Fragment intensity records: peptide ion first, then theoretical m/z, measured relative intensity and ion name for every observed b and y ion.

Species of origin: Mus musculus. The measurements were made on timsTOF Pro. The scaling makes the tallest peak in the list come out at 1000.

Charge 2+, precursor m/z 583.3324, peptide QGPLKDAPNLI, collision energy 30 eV
359.229[443] y3
456.282[1000] y4
524.319[855] b5
527.319[495] y5
639.346[423] b6
642.346[351] y6
710.383[897] b7
770.441[443] y7
807.436[526] b8
883.525[443] y8
921.479[928] b9
980.578[433] y9
1034.563[680] b10
1037.599[474] y10

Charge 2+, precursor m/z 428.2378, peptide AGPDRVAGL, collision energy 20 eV
341.146[45] b4
497.247[514] b5
515.330[203] y5
596.315[577] b6
630.357[577] y6
667.352[986] b7
724.374[419] b8
727.410[1000] y7
784.431[347] y8

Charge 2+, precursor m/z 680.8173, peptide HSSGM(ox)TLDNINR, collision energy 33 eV
312.130[129] b3
369.152[914] b4
516.187[957] b5
516.289[1000] y4
631.316[329] y5
730.319[586] b7
744.400[757] y6
845.346[900] b8
845.448[714] y7
992.483[743] y8
1072.473[843] b10

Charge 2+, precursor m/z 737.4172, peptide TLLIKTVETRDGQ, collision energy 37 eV
328.223[471] b3
441.307[339] b4
475.226[253] y4
569.402[241] b5
576.274[523] y5
670.450[299] b6
705.316[264] y6
769.518[322] b7
804.385[718] y7
898.561[241] b8
905.432[770] y8
1033.527[1000] y9

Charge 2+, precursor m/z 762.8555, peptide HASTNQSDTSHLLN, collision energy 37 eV
296.135[117] b3
496.288[493] y4
511.226[922] b5
583.320[1000] y5
639.284[520] b6
684.367[818] y6
726.317[624] b7
841.344[779] b8
886.427[455] y8
942.391[130] b9
1029.423[442] b10

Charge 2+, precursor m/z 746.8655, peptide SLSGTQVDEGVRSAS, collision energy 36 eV
345.177[400] b4
420.220[756] y4
446.225[443] b5
519.289[409] y5
574.283[557] b6
576.310[469] y6
673.352[496] b7
705.353[870] y7
788.378[313] b8
820.380[1000] y8
917.421[322] b9
919.448[452] y9
1047.506[496] y10
1073.511[200] b11

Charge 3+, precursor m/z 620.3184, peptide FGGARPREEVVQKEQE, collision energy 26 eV
405.162[194] y3
489.257[165] b5
500.752[371] b9^2
550.286[329] b10^2
599.820[453] b11^2
661.315[494] y5
663.849[1000] b12^2
727.897[782] b13^2
792.418[106] b14^2
827.929[265] y14^2
856.440[400] y15^2
859.452[212] y7
988.495[147] y8

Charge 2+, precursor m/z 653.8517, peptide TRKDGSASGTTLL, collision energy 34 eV
346.234[832] y3
501.278[681] b4
558.299[344] b5
591.335[462] y6
645.331[555] b6
662.372[177] y7
716.369[319] b7
803.401[344] b8
806.425[286] y9
860.422[336] b9
961.470[1000] b10
1049.547[605] y11
1062.517[168] b11

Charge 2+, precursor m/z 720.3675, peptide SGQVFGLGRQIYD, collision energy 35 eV
297.108[480] y2
372.188[300] b4
410.192[410] y3
519.256[510] b5
576.278[700] b6
689.362[220] b7
694.352[530] y5
746.383[700] b8
751.373[440] y6
864.457[510] y7
902.484[500] b9
921.479[730] y8
1030.543[1000] b10
1068.547[300] y9

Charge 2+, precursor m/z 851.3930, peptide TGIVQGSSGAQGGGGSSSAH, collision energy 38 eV
314.146[345] y3
371.229[453] b4
401.178[223] y4
488.210[374] y5
499.287[1000] b5
545.231[187] y6
556.309[252] b6
602.253[79] y7
643.341[734] b7
659.274[583] y8
716.296[914] y9
730.373[460] b8
787.394[403] b9
844.354[734] y10
858.432[72] b10
915.391[302] y11
972.413[374] y12
986.490[798] b11
1043.512[381] b12
1059.445[367] y13
1100.533[223] b13

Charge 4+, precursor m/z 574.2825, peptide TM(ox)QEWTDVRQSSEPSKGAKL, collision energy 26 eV
350.721[919] y7^2
377.149[1000] b3
388.255[707] y4
415.243[758] y8^2
502.275[697] y10^2
506.192[535] b4
516.350[636] y5
582.261[505] b9^2
603.382[414] y6
644.354[444] y12^2
646.290[91] b10^2
689.806[495] b11^2
692.271[344] b5
693.889[818] y13^2
700.435[606] y7
733.322[556] b12^2
751.402[748] y14^2
793.319[565] b6
797.844[646] b13^2
801.926[263] y15^2
829.478[323] y8
894.966[869] y16^2
908.345[677] b7
916.510[616] y9
959.487[697] y17^2